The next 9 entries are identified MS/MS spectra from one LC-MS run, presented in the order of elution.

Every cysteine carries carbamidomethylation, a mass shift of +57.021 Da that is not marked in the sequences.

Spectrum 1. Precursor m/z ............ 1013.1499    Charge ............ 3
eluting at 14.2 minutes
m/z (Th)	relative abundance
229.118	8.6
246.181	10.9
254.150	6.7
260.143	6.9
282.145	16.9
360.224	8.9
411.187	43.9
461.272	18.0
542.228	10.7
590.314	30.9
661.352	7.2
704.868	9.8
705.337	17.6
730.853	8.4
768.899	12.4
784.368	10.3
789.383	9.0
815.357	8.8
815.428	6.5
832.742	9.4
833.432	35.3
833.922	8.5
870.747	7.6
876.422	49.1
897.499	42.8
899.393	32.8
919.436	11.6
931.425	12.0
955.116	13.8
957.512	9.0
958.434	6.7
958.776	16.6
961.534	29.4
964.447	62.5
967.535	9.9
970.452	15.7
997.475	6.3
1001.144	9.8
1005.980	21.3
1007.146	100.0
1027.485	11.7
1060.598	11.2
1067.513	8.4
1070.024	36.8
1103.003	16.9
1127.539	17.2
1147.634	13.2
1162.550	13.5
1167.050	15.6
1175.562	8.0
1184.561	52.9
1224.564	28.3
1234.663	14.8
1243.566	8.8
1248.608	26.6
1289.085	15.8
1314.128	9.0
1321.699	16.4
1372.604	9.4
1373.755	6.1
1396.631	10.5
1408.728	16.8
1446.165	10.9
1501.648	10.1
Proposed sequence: (-17.03)-QAVEMKNDKSEEEQSSSSVKKDETNVK - 0.99
Elemental formula: C123H205N35O52S; Monoisotopic mass: 3036.4194 Da
Annotated peaks:
* 1007.15 = p-H2O+++
* 1184.56 = y(21)++
* 411.19 = b(4)
* 1070.02 = y(19)++
* 833.43 = y(7)
* 899.39 = b(8)
* 590.31 = y(5)
* 961.53 = y(8)
* 1224.56 = b(22)++
* 1248.61 = y(22)++
* 1005.98 = y(18)++
* 461.27 = y(4)
* 705.34 = y(6)
* 1127.54 = y(20)++
* 1103.00 = b(20)++
* 282.15 = b(3)
* 1408.73 = y(13)
* 1321.70 = y(12)
* 1289.09 = b(23)++
* 1167.05 = b(21)++
* 1234.66 = y(11)
* 1147.63 = y(10)
* 768.90 = y(14)++
* 1027.49 = b(9)
* 919.44 = y(24)+++
* 1060.60 = y(9)
* 1446.17 = b(26)++
* 246.18 = y(2)
* 542.23 = b(5)
* 1396.63 = b(25)++
* 784.37 = b(7)
* 1501.65 = b(13)
* 704.87 = y(13)++
* 1372.60 = b(12)
* 1314.13 = y(23)++
* 360.22 = y(3)
* 815.36 = b(14)++
* 1243.57 = b(11)
* 229.12 = int. VE
* 1175.56 = y(21)-H2O++
* 661.35 = y(12)++
* 260.14 = int. MK
* 254.15 = a(3)
* 815.43 = y(7)-H2O

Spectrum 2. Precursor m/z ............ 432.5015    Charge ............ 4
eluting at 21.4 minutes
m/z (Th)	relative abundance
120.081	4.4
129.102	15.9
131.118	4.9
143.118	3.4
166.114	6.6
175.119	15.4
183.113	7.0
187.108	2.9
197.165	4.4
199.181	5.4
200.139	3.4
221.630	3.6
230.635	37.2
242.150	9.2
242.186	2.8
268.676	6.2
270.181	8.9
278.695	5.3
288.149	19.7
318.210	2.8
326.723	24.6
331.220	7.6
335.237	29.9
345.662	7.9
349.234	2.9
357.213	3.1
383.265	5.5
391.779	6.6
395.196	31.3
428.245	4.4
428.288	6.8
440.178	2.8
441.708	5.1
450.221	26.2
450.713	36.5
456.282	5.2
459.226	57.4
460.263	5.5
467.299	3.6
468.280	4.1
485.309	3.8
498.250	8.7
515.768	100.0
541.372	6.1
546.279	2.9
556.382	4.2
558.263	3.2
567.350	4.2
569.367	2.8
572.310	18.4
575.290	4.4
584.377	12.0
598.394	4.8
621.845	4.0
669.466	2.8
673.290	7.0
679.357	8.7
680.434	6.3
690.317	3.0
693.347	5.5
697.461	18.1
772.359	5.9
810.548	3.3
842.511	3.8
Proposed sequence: KLKDVLLQVDDERR - 0.99
Elemental formula: C74H131N23O24; Monoisotopic mass: 1725.9737 Da
Annotated peaks:
* 515.77 = y(8)++
* 459.23 = y(7)++
* 230.64 = y(3)++
* 450.71 = y(7)-NH3++
* 395.20 = y(6)++
* 450.22 = y(7)-H2O++
* 288.15 = y(4)++
* 572.31 = y(9)++
* 697.46 = b(6)
* 175.12 = y(1)
* 584.38 = b(5)
* 242.15 = int. LQ
* 679.36 = y(11)++
* 345.66 = y(5)++
* 331.22 = y(2)
* 673.29 = y(5)-NH3
* 166.11 = y(2)++
* 680.43 = b(6)-NH3
* 772.36 = y(6)-NH3
* 460.26 = y(3)
* 456.28 = int. LKDV
* 575.29 = y(4)
* 428.25 = p-NH3++++
* 556.38 = a(5)
* 567.35 = b(5)-NH3
* 468.28 = b(4)-NH3
* 621.85 = y(10)++
* 485.31 = b(4)
* 221.63 = y(3)-H2O++
* 467.30 = b(4)-H2O
* 810.55 = b(7)
* 558.26 = y(4)-NH3
* 357.21 = int. LKD
* 690.32 = y(5)
* 349.23 = b(6)++
* 242.19 = b(2)
* 669.47 = a(6)

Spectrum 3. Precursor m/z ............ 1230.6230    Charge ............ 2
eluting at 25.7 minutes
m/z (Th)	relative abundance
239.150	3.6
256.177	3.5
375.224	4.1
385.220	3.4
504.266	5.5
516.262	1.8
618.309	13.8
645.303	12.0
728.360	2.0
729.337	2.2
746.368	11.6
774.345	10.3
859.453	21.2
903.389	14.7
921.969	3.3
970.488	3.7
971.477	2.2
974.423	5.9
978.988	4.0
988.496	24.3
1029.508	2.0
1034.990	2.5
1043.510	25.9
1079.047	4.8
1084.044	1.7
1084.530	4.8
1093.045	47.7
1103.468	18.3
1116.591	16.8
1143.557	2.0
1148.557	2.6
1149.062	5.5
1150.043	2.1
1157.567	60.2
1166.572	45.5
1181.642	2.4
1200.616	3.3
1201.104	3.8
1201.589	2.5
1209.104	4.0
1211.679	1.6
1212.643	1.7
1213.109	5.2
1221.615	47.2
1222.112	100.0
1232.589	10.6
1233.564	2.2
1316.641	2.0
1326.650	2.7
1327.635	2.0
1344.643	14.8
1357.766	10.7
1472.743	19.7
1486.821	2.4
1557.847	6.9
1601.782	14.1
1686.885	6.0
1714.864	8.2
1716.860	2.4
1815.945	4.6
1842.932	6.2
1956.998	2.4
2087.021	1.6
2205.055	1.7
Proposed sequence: VREMEEEAEKLKELQNEVEK - 0.99
Elemental formula: C103H174N28O39S; Monoisotopic mass: 2459.2214 Da
Annotated peaks:
* 1222.11 = p-NH3++
* 1157.57 = b(19)++
* 1093.05 = b(18)++
* 1221.62 = p-H2O++
* 1043.51 = b(17)++
* 988.50 = y(8)
* 859.45 = y(7)
* 1472.74 = b(12)
* 1103.47 = b(9)
* 1116.59 = y(9)
* 1344.64 = b(11)
* 903.39 = b(7)
* 1601.78 = b(13)
* 618.31 = y(5)
* 645.30 = b(5)
* 746.37 = y(6)
* 1357.77 = y(11)
* 774.35 = b(6)
* 1714.86 = b(14)
* 1557.85 = y(13)
* 1842.93 = b(15)
* 1686.89 = y(14)
* 974.42 = b(8)
* 504.27 = y(4)
* 1149.06 = b(19)-NH3++
* 1084.53 = b(18)-NH3++
* 1815.95 = y(15)
* 375.22 = y(3)
* 978.99 = b(16)++
* 970.49 = y(8)-H2O
* 239.15 = b(2)-NH3
* 256.18 = b(2)
* 385.22 = b(3)
* 921.97 = b(15)++
* 1148.56 = b(19)-H2O++
* 1034.99 = b(17)-NH3++
* 1486.82 = y(12)
* 971.48 = y(8)-NH3
* 729.34 = y(6)-NH3
* 1029.51 = y(17)-H2O++
* 728.36 = y(6)-H2O
* 516.26 = b(4)
* 1084.04 = b(18)-H2O++
* 2205.06 = y(18)
* 1212.64 = y(10)-NH3

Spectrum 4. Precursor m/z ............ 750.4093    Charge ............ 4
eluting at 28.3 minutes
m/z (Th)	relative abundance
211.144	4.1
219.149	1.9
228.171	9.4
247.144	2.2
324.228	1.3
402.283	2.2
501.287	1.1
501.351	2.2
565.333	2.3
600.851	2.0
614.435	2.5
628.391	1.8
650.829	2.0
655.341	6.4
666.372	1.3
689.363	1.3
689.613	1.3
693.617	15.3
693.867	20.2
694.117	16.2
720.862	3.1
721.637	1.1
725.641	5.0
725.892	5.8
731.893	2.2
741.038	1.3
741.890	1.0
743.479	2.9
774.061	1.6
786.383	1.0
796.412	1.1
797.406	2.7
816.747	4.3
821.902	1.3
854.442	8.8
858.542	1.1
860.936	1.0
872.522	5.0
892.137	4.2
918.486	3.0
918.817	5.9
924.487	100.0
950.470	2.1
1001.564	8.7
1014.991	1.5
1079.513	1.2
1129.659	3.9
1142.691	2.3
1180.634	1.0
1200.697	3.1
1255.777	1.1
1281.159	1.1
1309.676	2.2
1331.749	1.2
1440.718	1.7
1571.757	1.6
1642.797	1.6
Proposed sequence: VKPLLQVSRQEEEMMAKEEELVKVR - 0.99
Elemental formula: C129H224N36O41S2; Monoisotopic mass: 2997.5991 Da
Annotated peaks:
* 924.49 = y(23)+++
* 693.87 = y(23)++++ M+1
* 694.12 = y(23)++++ M+2
* 693.62 = y(23)++++
* 228.17 = b(2)
* 854.44 = y(21)+++
* 1001.56 = y(8)
* 725.89 = y(24)++++ M+1
* 872.52 = y(7)
* 725.64 = y(24)++++
* 816.75 = y(20)+++
* 892.14 = y(22)+++
* 211.14 = b(2)-NH3
* 1129.66 = y(9)
* 1200.70 = y(10)
* 743.48 = y(6)
* 614.44 = y(5)
* 565.33 = y(9)++
* 731.89 = y(12)++
* 402.28 = y(3)
* 501.35 = y(4)
* 600.85 = y(10)++
* 774.06 = y(19)+++
* 741.04 = y(18)+++
* 666.37 = y(11)++
* 324.23 = int. PLL
* 1331.75 = y(11)
* 796.41 = y(13)++
* 1281.16 = y(21)++
* 501.29 = y(8)++
* 860.94 = y(14)++

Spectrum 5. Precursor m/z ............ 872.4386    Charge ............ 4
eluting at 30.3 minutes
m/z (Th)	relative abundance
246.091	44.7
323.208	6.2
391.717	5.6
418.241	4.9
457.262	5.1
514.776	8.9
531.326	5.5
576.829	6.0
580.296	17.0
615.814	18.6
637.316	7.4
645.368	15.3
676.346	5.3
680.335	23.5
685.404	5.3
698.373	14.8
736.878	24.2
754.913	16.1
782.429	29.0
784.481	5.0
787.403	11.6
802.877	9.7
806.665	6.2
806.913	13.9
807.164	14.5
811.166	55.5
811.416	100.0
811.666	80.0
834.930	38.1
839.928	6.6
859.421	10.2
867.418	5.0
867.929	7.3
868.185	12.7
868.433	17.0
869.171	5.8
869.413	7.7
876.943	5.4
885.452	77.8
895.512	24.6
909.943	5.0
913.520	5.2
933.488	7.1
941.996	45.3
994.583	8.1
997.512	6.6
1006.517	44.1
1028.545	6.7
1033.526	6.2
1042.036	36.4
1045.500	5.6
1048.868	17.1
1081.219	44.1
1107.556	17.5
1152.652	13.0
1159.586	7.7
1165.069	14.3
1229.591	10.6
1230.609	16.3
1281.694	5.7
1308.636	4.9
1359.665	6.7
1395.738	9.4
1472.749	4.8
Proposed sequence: MNPPKFSKVEDMAELTCLNEASVLHNLKDR - 0.99
Elemental formula: C149H244N42O48S3; Monoisotopic mass: 3485.7105 Da
Annotated peaks:
* 811.42 = y(28)++++ M+1
* 811.67 = y(28)++++ M+2
* 885.45 = y(15)++
* 811.17 = y(28)++++
* 942.00 = y(16)++
* 246.09 = b(2)
* 1006.52 = y(17)++
* 1081.22 = y(28)+++
* 834.93 = y(14)++
* 1042.04 = y(18)++
* 782.43 = y(6)
* 895.51 = y(7)
* 1107.56 = y(19)++
* 1048.87 = y(27)+++
* 868.43 = p-NH3++++ M+1
* 754.91 = y(13)++
* 645.37 = y(5)
* 698.37 = y(12)++
* 1165.07 = y(20)++
* 1152.65 = y(10)
* 868.19 = p-NH3++++
* 1229.59 = y(21)++
* 859.42 = b(15)++
* 802.88 = b(14)++
* 1395.74 = y(12)
* 994.58 = y(8)
* 637.32 = b(11)++
* 867.93 = p-H2O++++
* 933.49 = y(16)-NH3++
* 997.51 = y(17)-H2O++
* 323.21 = int. PPK
* 1033.53 = y(18)-NH3++
* 576.83 = y(10)++
* 1281.69 = y(11)
* 391.72 = y(6)++
* 531.33 = y(4)
* 876.94 = y(15)-NH3++
* 685.40 = int. PPKFSK
* 909.94 = b(16)++
* 418.24 = y(3)

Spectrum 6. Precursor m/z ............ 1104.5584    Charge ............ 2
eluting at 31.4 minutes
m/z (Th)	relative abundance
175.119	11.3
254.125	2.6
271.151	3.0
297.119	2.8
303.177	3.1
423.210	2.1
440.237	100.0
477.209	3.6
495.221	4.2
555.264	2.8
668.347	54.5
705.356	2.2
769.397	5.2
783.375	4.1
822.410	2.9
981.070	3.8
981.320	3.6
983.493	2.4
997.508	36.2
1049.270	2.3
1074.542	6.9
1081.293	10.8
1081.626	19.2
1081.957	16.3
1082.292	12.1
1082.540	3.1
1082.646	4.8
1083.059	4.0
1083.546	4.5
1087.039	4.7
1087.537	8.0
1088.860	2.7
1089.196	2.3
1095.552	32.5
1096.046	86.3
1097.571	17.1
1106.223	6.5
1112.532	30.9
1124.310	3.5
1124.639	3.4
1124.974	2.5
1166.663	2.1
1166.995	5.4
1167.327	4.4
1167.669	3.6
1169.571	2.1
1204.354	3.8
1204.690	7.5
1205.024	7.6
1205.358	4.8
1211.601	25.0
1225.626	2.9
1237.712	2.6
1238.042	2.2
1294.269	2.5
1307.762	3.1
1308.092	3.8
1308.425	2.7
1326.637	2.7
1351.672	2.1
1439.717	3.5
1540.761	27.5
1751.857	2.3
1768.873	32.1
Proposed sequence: NRLQQELDDLTVDLDHQR - 0.99
Elemental formula: C91H150N30O34; Monoisotopic mass: 2207.0931 Da
Annotated peaks:
* 440.24 = y(3)
* 1096.05 = p-NH3++
* 668.35 = y(5)
* 997.51 = b(8)
* 1095.55 = p-H2O++
* 1768.87 = b(15)
* 1112.53 = b(9)
* 1540.76 = b(13)
* 1211.60 = y(10)
* 175.12 = y(1)
* 769.40 = b(6)
* 783.38 = y(6)
* 1439.72 = y(12)
* 303.18 = y(2)
* 271.15 = b(2)
* 1225.63 = b(10)
* 555.26 = y(4)
* 1326.64 = y(11)
* 254.13 = b(2)-NH3
* 983.49 = y(8)
* 1751.86 = b(15)-NH3
* 423.21 = y(3)-NH3

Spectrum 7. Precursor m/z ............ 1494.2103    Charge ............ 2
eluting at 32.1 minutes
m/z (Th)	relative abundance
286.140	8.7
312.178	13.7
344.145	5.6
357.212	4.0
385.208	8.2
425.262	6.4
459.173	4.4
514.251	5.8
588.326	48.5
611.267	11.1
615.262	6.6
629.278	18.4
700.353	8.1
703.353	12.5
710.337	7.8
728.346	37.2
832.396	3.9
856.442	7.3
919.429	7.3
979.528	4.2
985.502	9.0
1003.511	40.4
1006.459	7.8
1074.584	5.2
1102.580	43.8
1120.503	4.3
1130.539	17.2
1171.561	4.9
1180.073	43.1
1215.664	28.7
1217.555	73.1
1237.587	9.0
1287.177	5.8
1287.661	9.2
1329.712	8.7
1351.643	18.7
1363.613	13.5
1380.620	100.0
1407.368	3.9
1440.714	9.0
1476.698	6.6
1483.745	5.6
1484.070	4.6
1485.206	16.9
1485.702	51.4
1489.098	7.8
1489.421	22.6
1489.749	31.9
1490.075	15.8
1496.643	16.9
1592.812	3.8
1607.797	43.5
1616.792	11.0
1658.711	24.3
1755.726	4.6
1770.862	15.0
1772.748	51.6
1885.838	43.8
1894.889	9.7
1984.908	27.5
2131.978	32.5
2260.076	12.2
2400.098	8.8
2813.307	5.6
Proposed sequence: GLDVEDVKFVINYDYPNSSEDYIHR - 0.99
Elemental formula: C134H195N33O45; Monoisotopic mass: 2986.3985 Da
Annotated peaks:
* 1380.62 = y(11)
* 1217.56 = y(10)
* 1772.75 = y(14)
* 1485.70 = p-NH3++
* 588.33 = y(4)
* 1102.58 = b(10)
* 1885.84 = y(15)
* 1607.80 = b(14)
* 1180.07 = y(19)++
* 1003.51 = b(9)
* 728.35 = b(7)
* 2131.98 = y(17)
* 1215.66 = b(11)
* 1984.91 = y(16)
* 1658.71 = y(13)
* 1351.64 = y(22)++
* 629.28 = b(6)
* 1130.54 = y(18)++
* 1485.21 = p-H2O++
* 1770.86 = b(15)
* 312.18 = y(2)
* 703.35 = y(5)
* 2260.08 = y(18)
* 611.27 = b(6)-H2O
* 985.50 = b(9)-H2O
* 1237.59 = y(20)++
* 2400.10 = b(21)
* 286.14 = b(3)
* 1329.71 = b(12)
* 385.21 = b(4)
* 700.35 = a(7)
* 710.34 = b(7)-H2O
* 1006.46 = y(8)
* 856.44 = b(8)
* 919.43 = y(7)
* 425.26 = y(3)
* 514.25 = b(5)
* 2813.31 = b(24)
* 344.15 = int. DVE
* 1074.58 = a(10)
* 1171.56 = y(19)-NH3++
* 1755.73 = y(14)-NH3
* 459.17 = int. DVED
* 1120.50 = y(9)
* 357.21 = a(4)
* 832.40 = y(6)

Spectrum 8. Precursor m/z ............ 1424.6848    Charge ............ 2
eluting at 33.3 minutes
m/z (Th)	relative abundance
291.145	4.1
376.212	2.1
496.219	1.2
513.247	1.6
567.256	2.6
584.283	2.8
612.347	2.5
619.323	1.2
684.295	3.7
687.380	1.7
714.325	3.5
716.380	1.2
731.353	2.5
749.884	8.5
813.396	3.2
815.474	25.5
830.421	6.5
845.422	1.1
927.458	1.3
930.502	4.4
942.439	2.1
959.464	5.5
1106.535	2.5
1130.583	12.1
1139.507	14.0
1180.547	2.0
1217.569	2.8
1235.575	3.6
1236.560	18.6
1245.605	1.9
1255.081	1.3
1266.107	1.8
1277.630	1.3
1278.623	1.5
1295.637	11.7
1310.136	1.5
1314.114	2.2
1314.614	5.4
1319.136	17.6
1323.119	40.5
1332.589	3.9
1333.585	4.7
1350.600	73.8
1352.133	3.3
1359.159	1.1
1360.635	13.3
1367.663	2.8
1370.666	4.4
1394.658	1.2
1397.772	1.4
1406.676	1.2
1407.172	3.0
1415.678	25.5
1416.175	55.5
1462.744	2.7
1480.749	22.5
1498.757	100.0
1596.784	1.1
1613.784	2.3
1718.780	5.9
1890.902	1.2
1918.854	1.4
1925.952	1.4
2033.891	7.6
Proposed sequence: NPPGFAFVEFEDPRDAEDAVRGLDGK - 0.99
Elemental formula: C126H186N34O42; Monoisotopic mass: 2847.3464 Da
Annotated peaks:
* 1498.76 = y(14)
* 1350.60 = b(12)
* 1416.18 = p-NH3++
* 1323.12 = b(24)++
* 815.47 = y(8)
* 1415.68 = p-H2O++
* 1480.75 = y(14)-H2O
* 1319.14 = y(24)++
* 1130.58 = y(11)
* 749.88 = y(14)++
* 2033.89 = b(18)
* 830.42 = b(8)
* 1718.78 = b(15)
* 959.46 = b(9)
* 1314.61 = b(24)-NH3++
* 1333.59 = b(12)-NH3
* 930.50 = y(9)
* 291.15 = b(3)-H2O
* 1332.59 = b(12)-H2O
* 684.30 = int. PRDAED
* 1235.58 = b(11)
* 714.33 = b(7)-NH3
* 813.40 = b(8)-NH3
* 584.28 = b(6)
* 1367.66 = y(25)++
* 1217.57 = b(11)-H2O
* 567.26 = b(6)-NH3
* 731.35 = b(7)
* 1106.54 = b(10)
* 1613.78 = y(15)
* 1314.11 = b(24)-H2O++
* 942.44 = b(9)-NH3
* 1180.55 = b(21)++
* 1245.61 = y(12)
* 513.25 = b(5)
* 1310.14 = y(24)-H2O++
* 1918.85 = b(17)
* 619.32 = int. PGFAFV
* 496.22 = b(5)-NH3
* 1359.16 = y(25)-NH3++

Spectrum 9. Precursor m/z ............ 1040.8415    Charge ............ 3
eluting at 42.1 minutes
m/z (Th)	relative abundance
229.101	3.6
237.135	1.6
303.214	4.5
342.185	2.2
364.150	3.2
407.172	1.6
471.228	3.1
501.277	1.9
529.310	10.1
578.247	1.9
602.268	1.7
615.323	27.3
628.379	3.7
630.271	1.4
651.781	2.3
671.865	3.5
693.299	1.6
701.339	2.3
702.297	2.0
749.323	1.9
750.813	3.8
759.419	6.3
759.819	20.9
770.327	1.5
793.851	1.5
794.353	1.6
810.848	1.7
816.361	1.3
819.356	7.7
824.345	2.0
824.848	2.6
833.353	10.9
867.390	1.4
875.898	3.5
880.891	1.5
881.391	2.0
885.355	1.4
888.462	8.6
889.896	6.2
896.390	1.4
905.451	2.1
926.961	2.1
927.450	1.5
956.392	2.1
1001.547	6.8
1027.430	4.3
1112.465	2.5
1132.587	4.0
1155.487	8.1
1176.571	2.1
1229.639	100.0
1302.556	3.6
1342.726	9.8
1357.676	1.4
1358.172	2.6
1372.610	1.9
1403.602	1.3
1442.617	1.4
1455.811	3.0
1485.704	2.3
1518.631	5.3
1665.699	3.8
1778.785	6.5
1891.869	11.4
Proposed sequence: YGWPHEDAAQFTDFLIPMLEMVPEKR - 0.99
Elemental formula: C144H210N34O40S2; Monoisotopic mass: 3119.4885 Da
Annotated peaks:
* 1229.64 = y(10)
* 615.32 = y(10)++
* 759.82 = b(13)++
* 1891.87 = b(16)
* 833.35 = b(14)++
* 529.31 = y(4)
* 1342.73 = y(11)
* 888.46 = y(7)
* 1155.49 = b(10)
* 1001.55 = y(8)
* 1778.79 = b(15)
* 759.42 = y(6)
* 889.90 = b(15)++
* 1518.63 = b(13)
* 303.21 = y(2)
* 1027.43 = b(9)
* 1132.59 = y(9)
* 750.81 = b(13)-H2O++
* 1665.70 = b(14)
* 628.38 = y(5)
* 229.10 = int. PM
* 1302.56 = b(11)
* 671.87 = y(11)++
* 364.15 = int. FTD
* 471.23 = int. PMLE
* 1455.81 = y(12)
* 824.85 = b(14)-NH3++
* 1358.17 = y(23)++ M+1
* 701.34 = int. PMLEMV
* 651.78 = b(11)++
* 342.19 = int. IPM
* 905.45 = y(23)+++
* 956.39 = b(8)
* 881.39 = b(15)-H2O++ M+1
* 824.35 = b(14)-H2O++
* 578.25 = b(10)++
* 501.28 = y(8)++
* 602.27 = int. PMLEM
* 407.17 = b(3)
* 693.30 = b(12)-H2O++
* 880.89 = b(15)-H2O++
* 770.33 = b(6)
* 885.36 = b(7)
* 1357.68 = y(23)++
* 1403.60 = b(12)

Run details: Biological source: Homo sapiens. The study maps the protein interaction partners of MAGED2 in HEK293T cells using three different strategies. One strategy compares immunoprecipitations of wild-type MAGED2 and the R446C variant against control immunoprecipitations in triplicate. Recorded for this sample: strain: HEK293T; material: cells; treatment: control immunoprecipitation. The proteins were cleaved with trypsin. Fragmentation was carried out by HCD.